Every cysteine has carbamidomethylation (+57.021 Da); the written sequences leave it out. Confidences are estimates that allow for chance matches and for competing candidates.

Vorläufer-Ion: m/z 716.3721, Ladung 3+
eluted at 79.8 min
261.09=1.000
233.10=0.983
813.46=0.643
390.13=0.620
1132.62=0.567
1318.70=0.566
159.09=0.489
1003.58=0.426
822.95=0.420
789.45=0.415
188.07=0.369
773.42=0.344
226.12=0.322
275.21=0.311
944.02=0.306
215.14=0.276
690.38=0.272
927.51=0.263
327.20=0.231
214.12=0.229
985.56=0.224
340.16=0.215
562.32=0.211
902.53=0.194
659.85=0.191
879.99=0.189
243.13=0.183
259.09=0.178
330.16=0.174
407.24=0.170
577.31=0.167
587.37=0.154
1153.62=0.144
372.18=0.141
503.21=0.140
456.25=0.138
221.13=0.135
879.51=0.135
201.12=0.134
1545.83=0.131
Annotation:
275.21 y2
562.32 y5
690.38 y6
789.45 y7
902.53 y8
1003.58 y9
1132.62 y10
1318.70 y11
659.85 y11++
1545.83 y13
773.42 y13++
822.95 y14++
944.02 y16++
261.09 b2
390.13 b3
503.21 b4
985.56 y9-H2O
233.10 a2
214.12 VN internal
215.14 TL internal
243.13 EI internal
259.09 EE internal
327.20 IVN internal
372.18 EEI internal
456.25 EIVN internal
159.09 W immonium
Peptide: MEEIVNLWETLVQATDKK
Certainty: 99%
Other contenders: -
Calculated mass: 2146.0980 Da | Mass error: -1.6 ppm | Matched intensity: 74% | Cleavages seen: 12 of 17 | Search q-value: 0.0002 | Organism: Psylliodes chrysocephalus | Order not fixed by the main ion series: M1-E2, N6-L7, A14-D16

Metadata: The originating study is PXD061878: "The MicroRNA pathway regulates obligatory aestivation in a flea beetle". The sample was sourced from Psylliodes chrysocephalus. Recorded for this sample: material: whole body, adult females (pool of 4). Digestion: trypsin. Instrument: Q Exactive, HCD.